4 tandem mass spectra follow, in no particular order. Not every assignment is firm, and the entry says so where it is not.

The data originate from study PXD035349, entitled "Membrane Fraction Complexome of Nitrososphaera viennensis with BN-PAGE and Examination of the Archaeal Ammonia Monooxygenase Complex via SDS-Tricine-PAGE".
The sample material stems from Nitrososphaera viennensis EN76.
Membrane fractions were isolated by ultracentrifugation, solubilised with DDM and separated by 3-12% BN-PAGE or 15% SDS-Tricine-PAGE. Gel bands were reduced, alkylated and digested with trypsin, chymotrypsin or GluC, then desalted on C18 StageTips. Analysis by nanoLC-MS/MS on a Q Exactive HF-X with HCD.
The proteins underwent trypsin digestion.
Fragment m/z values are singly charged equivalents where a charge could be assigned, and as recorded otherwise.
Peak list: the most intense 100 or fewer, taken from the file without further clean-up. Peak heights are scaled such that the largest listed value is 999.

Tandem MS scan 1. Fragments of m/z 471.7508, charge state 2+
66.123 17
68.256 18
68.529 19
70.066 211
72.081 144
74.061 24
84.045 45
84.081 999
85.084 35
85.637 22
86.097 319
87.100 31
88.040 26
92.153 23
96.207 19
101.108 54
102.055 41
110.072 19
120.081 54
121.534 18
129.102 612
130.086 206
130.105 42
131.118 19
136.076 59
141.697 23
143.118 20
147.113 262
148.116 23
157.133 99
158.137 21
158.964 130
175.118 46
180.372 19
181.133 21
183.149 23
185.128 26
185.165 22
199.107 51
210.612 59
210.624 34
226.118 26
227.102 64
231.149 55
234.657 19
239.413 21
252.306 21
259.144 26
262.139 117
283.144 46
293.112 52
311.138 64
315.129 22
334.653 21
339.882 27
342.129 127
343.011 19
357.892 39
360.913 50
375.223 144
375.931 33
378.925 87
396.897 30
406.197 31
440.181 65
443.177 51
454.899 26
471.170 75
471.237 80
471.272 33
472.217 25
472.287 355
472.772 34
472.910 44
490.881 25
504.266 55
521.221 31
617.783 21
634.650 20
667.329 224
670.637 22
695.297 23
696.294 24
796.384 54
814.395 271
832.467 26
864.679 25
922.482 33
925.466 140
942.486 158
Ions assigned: y1 +K 147.113, y2 +D 262.139, y3 +L 375.223, y4 +E 504.266, y5 +Y 667.329, y6 +F 814.395, b6 796.384, y1-H2O 129.102, y1-NH3 130.086, b2-NH3 259.144, a1 101.108, precursor 942.486, internal YEL 406.197, internal FYE 440.181, internal YELD 521.221, immonium E-H2O 84.045, immonium K-NH3 84.081, immonium L/I 86.097, immonium D 88.040, immonium E 102.055, immonium F 120.081, immonium Y 136.076, immonium K-NH3+i 85.084, immonium L/I+i 87.100, y1-H2O+i 130.105, y1+i 148.116
Peptide: KFYELDK
Certainty: 99%
Molecular formula: C45H67N9O13; Bond coverage: 6 of 6; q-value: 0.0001; Observed mass: 941.487 Da

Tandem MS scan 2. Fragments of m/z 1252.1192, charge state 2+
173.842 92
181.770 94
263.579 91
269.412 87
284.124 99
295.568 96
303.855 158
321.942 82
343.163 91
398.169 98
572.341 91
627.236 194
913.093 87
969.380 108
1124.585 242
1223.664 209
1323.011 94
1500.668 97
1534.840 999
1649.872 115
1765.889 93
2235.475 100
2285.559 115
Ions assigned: y11 1124.585, y12 +V 1223.664, y15 +PTL 1534.840, y16 +D 1649.872, b3 +IND 343.163, b9 969.380, y6-H2O 572.341, internal PDA 284.124, internal PDAN 398.169, internal PDANND 627.236
Peptide: INDPDANNDPTLVNTFTASSAVVK
Certainty: 60%
Observed mass: 2502.224 Da

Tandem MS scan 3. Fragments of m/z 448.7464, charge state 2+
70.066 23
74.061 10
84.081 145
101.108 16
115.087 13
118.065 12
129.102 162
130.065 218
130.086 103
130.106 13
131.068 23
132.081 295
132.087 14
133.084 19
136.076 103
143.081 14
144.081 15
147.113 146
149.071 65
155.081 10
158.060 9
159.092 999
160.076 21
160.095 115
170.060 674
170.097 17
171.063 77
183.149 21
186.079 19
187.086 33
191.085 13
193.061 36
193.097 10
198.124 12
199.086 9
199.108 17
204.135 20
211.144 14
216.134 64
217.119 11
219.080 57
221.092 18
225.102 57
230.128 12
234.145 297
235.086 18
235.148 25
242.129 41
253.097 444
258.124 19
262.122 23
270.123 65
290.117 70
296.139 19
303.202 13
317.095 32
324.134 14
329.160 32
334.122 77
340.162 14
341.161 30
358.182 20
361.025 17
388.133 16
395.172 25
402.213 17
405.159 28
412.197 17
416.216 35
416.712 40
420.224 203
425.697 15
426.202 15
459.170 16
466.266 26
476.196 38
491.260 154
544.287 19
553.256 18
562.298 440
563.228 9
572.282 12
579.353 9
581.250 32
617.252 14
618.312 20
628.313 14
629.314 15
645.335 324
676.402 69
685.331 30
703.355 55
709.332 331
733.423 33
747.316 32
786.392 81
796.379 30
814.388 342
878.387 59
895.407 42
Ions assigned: y1 +K 147.113, y2 +G 204.135, y3 +V 303.202, y4 +Y 466.266, y5 +L 579.353, y6 +P 676.402, y7 +G 733.423, b2 +YG 221.092, y1-H2O 129.102, y1-NH3 130.086, a2 193.097, immonium P 70.066, immonium K-NH3 84.081, immonium K 101.108, immonium Y 136.076, y1-H2O+i 130.106
Peptide: YGPLYVGK
Certainty: 90%
Molecular formula: C44H65N9O11; Bond coverage: 7 of 7; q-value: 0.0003; Observed mass: 895.478 Da

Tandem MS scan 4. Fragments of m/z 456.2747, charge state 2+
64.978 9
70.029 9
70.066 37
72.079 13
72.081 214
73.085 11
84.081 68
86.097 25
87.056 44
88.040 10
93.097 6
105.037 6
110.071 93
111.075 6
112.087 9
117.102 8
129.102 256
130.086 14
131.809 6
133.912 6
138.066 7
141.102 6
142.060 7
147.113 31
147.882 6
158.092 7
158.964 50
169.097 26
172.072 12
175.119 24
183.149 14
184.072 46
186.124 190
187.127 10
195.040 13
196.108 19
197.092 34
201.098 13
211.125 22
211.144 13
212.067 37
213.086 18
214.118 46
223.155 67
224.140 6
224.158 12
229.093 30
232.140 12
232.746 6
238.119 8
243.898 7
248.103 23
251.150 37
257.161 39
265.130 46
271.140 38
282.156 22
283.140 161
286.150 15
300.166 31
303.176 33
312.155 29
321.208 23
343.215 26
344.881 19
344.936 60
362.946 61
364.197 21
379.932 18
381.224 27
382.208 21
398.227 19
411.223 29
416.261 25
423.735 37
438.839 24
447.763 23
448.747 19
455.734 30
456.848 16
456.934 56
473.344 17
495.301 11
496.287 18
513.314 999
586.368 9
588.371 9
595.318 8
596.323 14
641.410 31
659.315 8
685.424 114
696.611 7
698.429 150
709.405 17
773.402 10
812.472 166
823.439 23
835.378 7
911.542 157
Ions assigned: y1 +R 175.119, y2 +G 232.140, y3 +A 303.176, y4 +I 416.261, y5 +P 513.314, y5^2 257.161, y6 +K 641.410, y6^2 321.208, y7 +G 698.429, y8 +N 812.472, b2 +VN 214.118, b3 +G 271.140, b5 +KP 496.287, y1-NH3 158.092, y3-NH3 286.150, y8-NH3^2 398.227, b2-H2O 196.108, b2-NH3 197.092, b4-H2O 381.224, b4-NH3 382.208, a2 186.124, precursor-NH3^2 447.763, precursor 911.542, internal NG 172.072, internal PI-CO 183.149, internal PI 211.144, internal NGK 300.166, immonium P 70.066, immonium V 72.081, immonium K-NH3 84.081, immonium L/I 86.097, immonium N 87.056, immonium R-NH3 112.087, immonium V+i 73.085, a2+i 187.127
Peptide: VNGKPIAGR
Certainty: 99%
Molecular formula: C39H70N14O11; Bond coverage: 8 of 8; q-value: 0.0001; Observed mass: 910.535 Da